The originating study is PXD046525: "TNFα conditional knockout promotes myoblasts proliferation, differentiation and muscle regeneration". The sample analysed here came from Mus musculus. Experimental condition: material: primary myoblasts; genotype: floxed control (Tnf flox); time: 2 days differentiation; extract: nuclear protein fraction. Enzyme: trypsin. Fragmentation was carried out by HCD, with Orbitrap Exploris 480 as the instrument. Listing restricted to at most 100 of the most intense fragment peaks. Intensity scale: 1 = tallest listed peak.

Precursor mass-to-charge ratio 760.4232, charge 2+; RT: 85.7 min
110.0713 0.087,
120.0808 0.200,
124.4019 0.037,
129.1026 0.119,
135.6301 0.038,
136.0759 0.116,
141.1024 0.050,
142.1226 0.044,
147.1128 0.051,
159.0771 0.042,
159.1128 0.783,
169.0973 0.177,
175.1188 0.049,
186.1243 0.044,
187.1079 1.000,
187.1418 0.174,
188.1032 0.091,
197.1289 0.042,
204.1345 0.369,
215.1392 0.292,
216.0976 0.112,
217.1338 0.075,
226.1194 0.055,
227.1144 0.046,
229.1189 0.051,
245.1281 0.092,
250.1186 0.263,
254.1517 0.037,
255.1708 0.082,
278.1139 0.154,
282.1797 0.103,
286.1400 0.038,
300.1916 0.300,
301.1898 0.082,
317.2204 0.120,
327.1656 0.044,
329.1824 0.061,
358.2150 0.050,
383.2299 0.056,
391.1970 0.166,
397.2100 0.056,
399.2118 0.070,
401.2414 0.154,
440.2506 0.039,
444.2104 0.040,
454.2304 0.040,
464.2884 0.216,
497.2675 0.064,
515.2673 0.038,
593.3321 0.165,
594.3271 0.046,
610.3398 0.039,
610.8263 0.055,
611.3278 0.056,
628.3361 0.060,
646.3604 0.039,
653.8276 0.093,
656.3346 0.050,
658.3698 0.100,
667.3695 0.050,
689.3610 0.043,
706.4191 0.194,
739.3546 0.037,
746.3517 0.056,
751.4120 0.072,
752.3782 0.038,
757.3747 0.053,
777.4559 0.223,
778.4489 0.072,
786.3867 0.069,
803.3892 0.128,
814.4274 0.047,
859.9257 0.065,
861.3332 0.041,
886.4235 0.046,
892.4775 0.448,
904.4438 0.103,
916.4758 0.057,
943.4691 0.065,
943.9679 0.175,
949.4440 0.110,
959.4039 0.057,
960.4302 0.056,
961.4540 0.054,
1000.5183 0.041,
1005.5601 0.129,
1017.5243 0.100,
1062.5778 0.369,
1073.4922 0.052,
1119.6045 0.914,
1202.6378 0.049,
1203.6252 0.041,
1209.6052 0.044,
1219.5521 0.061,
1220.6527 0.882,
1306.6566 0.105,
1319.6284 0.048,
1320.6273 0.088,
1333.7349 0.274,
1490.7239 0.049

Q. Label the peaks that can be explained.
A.
y1	147.1128
y2	204.1345
y3	317.2204
y4	464.2884
y5	593.3321
y6	706.4191
y7	777.4559
y8	892.4775
y9	1005.5601
y10	1062.5778
y11	1119.6045
y12	1220.6527
y12++	610.8263
y13	1333.7349
y13++	667.3695
b2	187.1079
b3	300.1916
b4	401.2414
b9	814.4274
b12	1203.6252
y1-H2O	129.1026
y2-H2O	186.1243
y12-H2O	1202.6378
y13-H2O++	658.3698
b2-H2O	169.0973
b3-H2O	282.1797
b4-H2O	383.2299
b5-H2O	440.2506
b6-H2O	497.2675
a2	159.1128
p-H2O++	751.4120
int TG	159.0771
int LT-H2O	197.1289
int LT	215.1392
int TGG	216.0976
int LD	229.1189
int GLD	286.1400
int LTGG	329.1824
immonium F	120.0808
y12++ M+1	611.3278

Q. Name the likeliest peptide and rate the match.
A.
  SVLTGGLDALEFIGK: 99%